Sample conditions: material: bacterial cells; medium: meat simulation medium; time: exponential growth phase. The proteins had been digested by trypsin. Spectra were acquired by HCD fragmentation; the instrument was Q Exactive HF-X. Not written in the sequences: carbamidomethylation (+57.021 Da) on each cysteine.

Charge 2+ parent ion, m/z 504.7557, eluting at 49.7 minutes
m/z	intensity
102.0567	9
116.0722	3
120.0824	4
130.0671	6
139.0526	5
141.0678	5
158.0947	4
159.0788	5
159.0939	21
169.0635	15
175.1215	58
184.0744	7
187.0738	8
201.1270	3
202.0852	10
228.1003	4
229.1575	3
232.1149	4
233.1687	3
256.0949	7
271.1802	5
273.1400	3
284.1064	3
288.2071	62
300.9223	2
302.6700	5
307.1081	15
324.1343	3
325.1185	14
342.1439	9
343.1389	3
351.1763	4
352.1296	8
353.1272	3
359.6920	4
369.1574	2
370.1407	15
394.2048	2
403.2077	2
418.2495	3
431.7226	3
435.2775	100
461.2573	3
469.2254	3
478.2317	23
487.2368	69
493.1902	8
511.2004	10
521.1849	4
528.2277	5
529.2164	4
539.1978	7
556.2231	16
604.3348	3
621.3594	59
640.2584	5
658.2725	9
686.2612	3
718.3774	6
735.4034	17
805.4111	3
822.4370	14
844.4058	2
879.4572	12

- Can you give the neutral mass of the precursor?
  1007.497 Da, the result of (m/z minus 1.00728) times 2.

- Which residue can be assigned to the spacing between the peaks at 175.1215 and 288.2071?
  Observed difference: 113.0856. Matching residue: leucine or isoleucine (L/I). Residue mass: 113.0841.

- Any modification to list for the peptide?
  Negative.

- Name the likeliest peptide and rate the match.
  EGSNWFLR
ID confidence: confident, 99%

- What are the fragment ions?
  102.0567 is a1, 120.0824 is imm(F), 158.0947 is y1-NH3, 159.0788 is a2, 159.0939 is imm(W), 169.0635 is b2-H2O, 175.1215 is y1, 184.0744 is int(SN-H2O), 187.0738 is b2, 202.0852 is int(SN), 256.0949 is b3-H2O, 271.1802 is y2-NH3, 288.2071 is y2, 302.6700 is y4-NH3 2+, 359.6920 is y5-NH3 2+, 370.1407 is b4-H2O, 403.2077 is y6-NH3 2+, 418.2495 is y3-NH3, 431.7226 is y7-NH3 2+, 435.2775 is y3, 556.2231 is b5-H2O, 604.3348 is y4-NH3, 621.3594 is y4, 718.3774 is y5-NH3, 735.4034 is y5, 805.4111 is y6-NH3, 822.4370 is y6, 879.4572 is y7

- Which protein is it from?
  Ribosome maturation factor RimP (rimP, A0A1D2L8M6, Brochothrix thermosphacta), residues 31 to 38.

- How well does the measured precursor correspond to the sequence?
  Against the calculated m/z of 504.7485, the error is +14.2 ppm.